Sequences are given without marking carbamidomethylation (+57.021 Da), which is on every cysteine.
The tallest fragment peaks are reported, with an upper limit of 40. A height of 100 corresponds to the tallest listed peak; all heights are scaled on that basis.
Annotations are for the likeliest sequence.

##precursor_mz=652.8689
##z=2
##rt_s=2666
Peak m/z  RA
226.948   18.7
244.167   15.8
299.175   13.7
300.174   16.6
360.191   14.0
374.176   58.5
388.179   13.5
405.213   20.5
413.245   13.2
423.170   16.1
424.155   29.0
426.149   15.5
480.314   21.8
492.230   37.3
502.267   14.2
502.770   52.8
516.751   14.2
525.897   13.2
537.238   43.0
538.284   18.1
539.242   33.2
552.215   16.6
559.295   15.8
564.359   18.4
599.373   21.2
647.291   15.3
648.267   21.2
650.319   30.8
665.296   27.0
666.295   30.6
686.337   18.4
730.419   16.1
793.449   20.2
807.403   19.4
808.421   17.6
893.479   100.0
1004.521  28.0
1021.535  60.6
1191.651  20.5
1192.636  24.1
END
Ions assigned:
244.167 y2 +PK
599.373 y5 +ELI
730.419 y6 +M
893.479 y7 +Y
1021.535 y8 +Q
1191.651 y10 +GL
1004.521 y8-NH3
502.267 y8-H2O²⁺
559.295 y9-NH3²⁺
374.176 MEL internal
405.213 LQY internal
423.170 QYM internal
424.155 YME internal
537.238 YMEL internal
552.215 QYME internal
ID: LGLQYMELIPK
Probability: 99%
Could also be: n/a
Molecular formula: C61H101N13O16S | Cleavages seen: 6 of 10 | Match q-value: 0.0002 | Precursor neutral mass: 1303.723 Da

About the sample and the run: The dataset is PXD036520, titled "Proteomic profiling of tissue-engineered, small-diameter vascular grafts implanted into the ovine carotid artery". Source organism: Ovis aries. enzyme=trypsin. Source instrument: timsTOF Pro.